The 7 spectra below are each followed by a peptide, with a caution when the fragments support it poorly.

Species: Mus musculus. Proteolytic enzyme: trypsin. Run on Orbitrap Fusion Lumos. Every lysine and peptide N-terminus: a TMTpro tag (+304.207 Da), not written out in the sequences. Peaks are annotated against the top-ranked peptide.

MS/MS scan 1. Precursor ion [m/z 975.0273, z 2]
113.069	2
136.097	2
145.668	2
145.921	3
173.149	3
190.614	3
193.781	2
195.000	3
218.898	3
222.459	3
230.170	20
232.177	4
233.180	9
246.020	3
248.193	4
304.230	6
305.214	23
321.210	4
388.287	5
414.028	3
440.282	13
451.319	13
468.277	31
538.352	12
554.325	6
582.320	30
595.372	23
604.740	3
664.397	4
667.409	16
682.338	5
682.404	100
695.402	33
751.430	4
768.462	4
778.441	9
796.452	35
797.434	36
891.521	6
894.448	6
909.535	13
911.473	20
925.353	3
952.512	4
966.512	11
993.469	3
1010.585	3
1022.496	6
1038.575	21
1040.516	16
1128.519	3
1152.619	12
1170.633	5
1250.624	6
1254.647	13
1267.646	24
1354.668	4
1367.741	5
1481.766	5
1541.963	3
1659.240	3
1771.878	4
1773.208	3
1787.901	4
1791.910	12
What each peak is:
305.214 → intact tag
440.282 → a1+
451.319 → y1+
468.277 → b1+
538.352 → y2+
554.325 → a2+
582.320 → b2+
595.372 → y3+
664.397 → y4-H2O+
667.409 → a3+
682.404 → y4+
695.402 → b3+
778.441 → b4-H2O+
796.452 → b4+
797.434 → y5+
891.521 → b5-H2O+
894.448 → y6-NH3+
909.535 → b5+
911.473 → y6+
966.512 → precursor-NH3++
1010.585 → a6+
1022.496 → y7-H2O+
1038.575 → b6+
1040.516 → y7+
1152.619 → b7+
1250.624 → b8-NH3+
1254.647 → y9+
1267.646 → b8+
1354.668 → b9+
1367.741 → y10+
1481.766 → y11+
Match: YNLTLENN[+0.9840]SGSK
Estimated probability: 99%
Lower-ranked matches: none

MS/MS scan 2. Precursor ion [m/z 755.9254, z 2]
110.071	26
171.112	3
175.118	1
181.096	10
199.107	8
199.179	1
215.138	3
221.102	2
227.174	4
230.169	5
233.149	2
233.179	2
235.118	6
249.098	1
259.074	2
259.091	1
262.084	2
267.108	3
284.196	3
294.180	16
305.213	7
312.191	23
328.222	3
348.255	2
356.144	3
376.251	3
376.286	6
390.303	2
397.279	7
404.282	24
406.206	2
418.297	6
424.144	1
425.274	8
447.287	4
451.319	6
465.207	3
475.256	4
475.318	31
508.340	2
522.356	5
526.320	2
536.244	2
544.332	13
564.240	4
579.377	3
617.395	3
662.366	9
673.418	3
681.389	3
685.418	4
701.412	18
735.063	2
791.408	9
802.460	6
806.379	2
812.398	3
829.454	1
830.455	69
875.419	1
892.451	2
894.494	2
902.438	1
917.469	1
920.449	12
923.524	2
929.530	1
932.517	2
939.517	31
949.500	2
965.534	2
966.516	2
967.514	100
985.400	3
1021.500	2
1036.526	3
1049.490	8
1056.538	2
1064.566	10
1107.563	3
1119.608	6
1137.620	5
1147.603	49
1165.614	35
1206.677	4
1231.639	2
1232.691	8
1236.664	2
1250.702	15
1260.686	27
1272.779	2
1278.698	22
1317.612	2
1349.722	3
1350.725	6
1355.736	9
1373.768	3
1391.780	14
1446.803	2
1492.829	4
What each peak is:
110.071 → imm(H)
171.112 → int. PT-CO
181.096 → int. PT-H2O
199.107 → int. PT
199.179 → int. LL-CO
215.138 → y2-H2O+
227.174 → int. LL
233.149 → y2+
235.118 → int. HP
249.098 → int. EH-H2O
259.091 → int. EE
267.108 → int. EH
294.180 → int. PTL-H2O
305.213 → intact tag
312.191 → int. PTL
328.222 → y3-H2O+
356.144 → int. PEE
376.286 → a1+
404.282 → b1+
425.274 → int. PTLL
465.207 → int. EHPT
475.256 → b6-H2O++
475.318 → b2+
526.320 → y5-H2O+
544.332 → y5+
673.418 → a4+
681.389 → y6+
701.412 → b4+
802.460 → a5+
830.455 → b5+
939.517 → a6+
949.500 → b6-H2O+
967.514 → b6+
1036.526 → y9+
1064.566 → b7+
1107.563 → y10+
1137.620 → a8+
1147.603 → b8-H2O+
1165.614 → b8+
1250.702 → a9+
1260.686 → b9-H2O+
1278.698 → b9+
1373.768 → b10-H2O+
1391.780 → b10+
Match: VAPEEHPTLLT
Estimated probability: 99%
Lower-ranked matches: none

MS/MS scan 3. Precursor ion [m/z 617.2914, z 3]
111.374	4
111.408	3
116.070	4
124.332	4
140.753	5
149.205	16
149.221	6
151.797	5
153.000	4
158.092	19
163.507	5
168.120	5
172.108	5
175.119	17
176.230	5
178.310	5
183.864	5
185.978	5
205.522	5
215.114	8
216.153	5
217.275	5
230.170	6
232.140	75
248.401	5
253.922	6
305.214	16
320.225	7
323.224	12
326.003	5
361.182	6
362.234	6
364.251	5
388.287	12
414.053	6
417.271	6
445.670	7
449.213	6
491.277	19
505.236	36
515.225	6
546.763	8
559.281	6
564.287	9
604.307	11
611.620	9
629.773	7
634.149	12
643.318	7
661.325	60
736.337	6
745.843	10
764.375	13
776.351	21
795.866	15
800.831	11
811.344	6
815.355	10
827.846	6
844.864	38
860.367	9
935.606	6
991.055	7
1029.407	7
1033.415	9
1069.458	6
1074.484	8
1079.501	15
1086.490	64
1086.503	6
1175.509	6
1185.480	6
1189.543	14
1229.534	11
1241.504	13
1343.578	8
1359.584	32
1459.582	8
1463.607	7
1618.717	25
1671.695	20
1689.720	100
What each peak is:
158.092 → y1-NH3+
175.119 → y1+
215.114 → y2-NH3+
232.140 → y2+
305.214 → intact tag
361.182 → y3+
362.234 → b1+
491.277 → b2+
505.236 → y5+
604.307 → y6+
611.620 → precursor-NH3+++
629.773 → y13++
643.318 → y7-H2O+
661.325 → y7+
736.337 → b13-H2O++
764.375 → b5+
776.351 → y8+
1069.458 → y11-NH3+
1086.490 → y11+
1189.543 → b9+
1229.534 → b10-NH3+
1241.504 → y13-NH3+
1359.584 → y14+
1618.717 → b14+
Match: GETGDD[-18.0106]GRDGVGSEGR
Estimated probability: 75%
Lower-ranked matches: GETGDDGRD[-18.0106]GVGSEGR (10%)
These differ only in where the modification sits.

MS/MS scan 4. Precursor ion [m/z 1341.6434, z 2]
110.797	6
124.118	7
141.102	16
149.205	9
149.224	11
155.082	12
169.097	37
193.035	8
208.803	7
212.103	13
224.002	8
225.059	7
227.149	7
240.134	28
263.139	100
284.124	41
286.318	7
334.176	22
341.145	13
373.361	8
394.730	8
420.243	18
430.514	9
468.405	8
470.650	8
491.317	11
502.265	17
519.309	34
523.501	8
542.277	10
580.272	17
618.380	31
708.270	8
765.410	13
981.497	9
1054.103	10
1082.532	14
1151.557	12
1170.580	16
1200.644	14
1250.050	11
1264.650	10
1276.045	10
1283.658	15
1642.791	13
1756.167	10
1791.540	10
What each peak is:
141.102 → int. PA-CO
155.082 → int. GP
169.097 → int. PA
212.103 → int. GPG
240.134 → int. PAA
263.139 → y2+
284.124 → int. PGE
334.176 → y3+
341.145 → int. GPGE
420.243 → b1+
491.317 → a2+
502.265 → y5+
519.309 → b2+
618.380 → b3+
765.410 → b4+
981.497 → b6+
1082.532 → b7+
1151.557 → b8-H2O+
1264.650 → b9-H2O+
Match: DVVM[+15.9949]TDTSITEEQAGPGEPAAPF
Estimated probability: 90%
Lower-ranked matches: none

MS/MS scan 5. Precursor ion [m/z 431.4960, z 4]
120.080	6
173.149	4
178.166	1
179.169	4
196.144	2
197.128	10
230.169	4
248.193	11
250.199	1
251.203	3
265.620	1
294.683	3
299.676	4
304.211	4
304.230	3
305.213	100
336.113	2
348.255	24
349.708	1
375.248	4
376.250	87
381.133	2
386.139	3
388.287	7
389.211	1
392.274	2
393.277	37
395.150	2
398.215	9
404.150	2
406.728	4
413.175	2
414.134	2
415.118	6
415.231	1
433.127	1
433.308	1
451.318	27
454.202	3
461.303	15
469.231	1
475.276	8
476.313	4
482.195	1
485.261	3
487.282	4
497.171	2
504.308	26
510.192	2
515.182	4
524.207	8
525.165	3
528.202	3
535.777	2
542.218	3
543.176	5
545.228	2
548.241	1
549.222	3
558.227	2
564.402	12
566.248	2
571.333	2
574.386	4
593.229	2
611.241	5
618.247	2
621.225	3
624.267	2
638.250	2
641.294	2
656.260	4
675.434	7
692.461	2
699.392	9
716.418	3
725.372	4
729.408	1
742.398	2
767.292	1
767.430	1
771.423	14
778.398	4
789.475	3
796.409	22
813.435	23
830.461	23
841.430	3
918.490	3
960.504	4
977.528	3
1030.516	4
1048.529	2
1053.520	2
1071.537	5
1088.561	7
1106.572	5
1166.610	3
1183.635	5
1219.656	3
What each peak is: none made
Match: no reliable match

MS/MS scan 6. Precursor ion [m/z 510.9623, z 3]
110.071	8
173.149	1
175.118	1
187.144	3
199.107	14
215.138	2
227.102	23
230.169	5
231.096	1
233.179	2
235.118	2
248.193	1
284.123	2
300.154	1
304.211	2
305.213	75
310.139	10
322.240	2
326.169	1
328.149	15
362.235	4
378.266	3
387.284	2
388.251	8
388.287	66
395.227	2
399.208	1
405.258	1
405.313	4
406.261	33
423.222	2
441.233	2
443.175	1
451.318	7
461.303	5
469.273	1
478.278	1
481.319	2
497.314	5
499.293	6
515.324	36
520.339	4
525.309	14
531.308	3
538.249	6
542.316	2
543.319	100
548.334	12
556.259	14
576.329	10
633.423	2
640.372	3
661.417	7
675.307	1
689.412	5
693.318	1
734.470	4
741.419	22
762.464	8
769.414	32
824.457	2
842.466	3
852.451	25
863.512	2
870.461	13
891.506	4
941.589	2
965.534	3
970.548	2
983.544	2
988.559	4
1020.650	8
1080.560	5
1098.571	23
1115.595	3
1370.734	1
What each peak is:
110.071 → imm(H)
187.144 → int. TL-CO
199.107 → int. PE-CO
215.138 → int. TL
227.102 → int. PE
231.096 → int. ET
235.118 → int. HP
305.213 → intact tag
310.139 → int. PET-H2O
328.149 → int. PET
378.266 → a1+
406.261 → b1+
441.233 → int. PETL
451.318 → y1+
515.324 → a2+
525.309 → b2-H2O+
531.308 → y2-NH3+
538.249 → int. PETLD[-18.0106]
543.319 → b2+
548.334 → y2+
640.372 → b3+
661.417 → y3+
741.419 → a4+
762.464 → y4+
769.414 → b4+
842.466 → a5+
852.451 → b5-H2O+
870.461 → b5+
891.506 → y5+
965.534 → b6-H2O+
970.548 → y6-H2O+
983.544 → b6+
988.559 → y6+
1080.560 → b7+
Match: THPETLD[-18.0106]K
Estimated probability: 90%
Lower-ranked matches: none

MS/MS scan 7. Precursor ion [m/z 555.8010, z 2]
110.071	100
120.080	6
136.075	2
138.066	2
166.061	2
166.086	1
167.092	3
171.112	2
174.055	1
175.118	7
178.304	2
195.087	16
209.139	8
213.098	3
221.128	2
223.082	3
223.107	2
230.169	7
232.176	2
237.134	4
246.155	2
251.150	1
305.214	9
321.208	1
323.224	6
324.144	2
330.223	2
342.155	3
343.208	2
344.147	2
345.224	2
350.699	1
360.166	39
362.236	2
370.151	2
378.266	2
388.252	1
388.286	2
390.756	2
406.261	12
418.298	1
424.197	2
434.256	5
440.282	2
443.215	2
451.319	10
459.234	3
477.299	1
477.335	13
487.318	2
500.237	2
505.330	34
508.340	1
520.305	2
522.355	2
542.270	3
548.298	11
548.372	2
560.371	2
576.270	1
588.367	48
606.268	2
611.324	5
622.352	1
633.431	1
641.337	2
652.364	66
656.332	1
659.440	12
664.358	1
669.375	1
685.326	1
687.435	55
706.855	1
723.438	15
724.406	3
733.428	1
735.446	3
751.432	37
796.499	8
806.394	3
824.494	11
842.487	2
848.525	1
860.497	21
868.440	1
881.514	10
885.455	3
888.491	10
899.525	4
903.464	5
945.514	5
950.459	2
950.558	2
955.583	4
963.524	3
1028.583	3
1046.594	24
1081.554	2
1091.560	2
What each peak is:
110.071 → imm(H)
120.080 → imm(F)
166.086 → y1+
167.092 → int. HG-CO
195.087 → int. HG
209.139 → int. VH-CO
223.107 → y2+
237.134 → int. VH
305.214 → intact tag
342.155 → y3-H2O+
360.166 → y3+
378.266 → a1+
406.261 → b1+
459.234 → y4+
477.335 → a2+
487.318 → b2-H2O+
505.330 → b2+
542.270 → y5-CH4SO+
588.367 → b3-CH4SO+
606.268 → y5+
641.337 → y6-CH4SO+
652.364 → b3+
687.435 → b4-CH4SO+
723.438 → a4+
733.428 → b4-H2O+
751.432 → b4+
824.494 → b5-CH4SO+
860.497 → a5+
881.514 → b6-CH4SO+
888.491 → b5+
945.514 → b6+
Match: TVM[+15.9949]VHGF
Estimated probability: 99%
Lower-ranked matches: none